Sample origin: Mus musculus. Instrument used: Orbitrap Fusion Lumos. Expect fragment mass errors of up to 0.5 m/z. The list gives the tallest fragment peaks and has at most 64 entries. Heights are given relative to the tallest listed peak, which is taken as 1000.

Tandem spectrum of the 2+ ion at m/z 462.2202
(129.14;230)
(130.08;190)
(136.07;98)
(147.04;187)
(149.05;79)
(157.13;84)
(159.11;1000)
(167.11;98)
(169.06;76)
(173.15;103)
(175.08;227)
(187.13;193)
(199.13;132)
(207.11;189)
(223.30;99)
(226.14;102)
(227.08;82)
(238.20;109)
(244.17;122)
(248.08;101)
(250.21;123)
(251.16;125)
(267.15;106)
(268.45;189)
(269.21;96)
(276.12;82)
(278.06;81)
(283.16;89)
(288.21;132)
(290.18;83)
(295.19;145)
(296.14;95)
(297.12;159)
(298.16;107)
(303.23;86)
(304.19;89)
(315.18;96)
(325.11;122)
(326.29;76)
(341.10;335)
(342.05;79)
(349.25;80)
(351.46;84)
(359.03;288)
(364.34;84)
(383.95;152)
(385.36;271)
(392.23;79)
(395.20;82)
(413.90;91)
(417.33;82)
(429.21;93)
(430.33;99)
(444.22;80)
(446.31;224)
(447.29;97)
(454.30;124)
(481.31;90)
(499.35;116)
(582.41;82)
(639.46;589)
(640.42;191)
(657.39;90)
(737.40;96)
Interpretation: SVGQS[+79.9663]PLR
Chance of being right: 0.99
Molecular formula: C35H63N12O15P; Monoisotopic mass: 922.4273 Da; Precursor mass error: -1.6 ppm; Protein: Bridge-like lipid transfer protein family member 1 (Bltp1, A2AAE1); Protein positions: 1297-1304; Residues the ladder does not order: S1-V2, Q4-S5
Explained peaks:
157.13	y1-H2O
159.11	a2
169.06	b2-H2O
175.08	y1
187.13	b2
226.14	b3-H2O
244.17	b3
288.21	y2
341.10	y5^2
385.36	y3
454.30	y4-H3PO4
582.41	y5-H3PO4
639.46	y6-H3PO4
640.42	y6-H3PO4+i
737.40	y6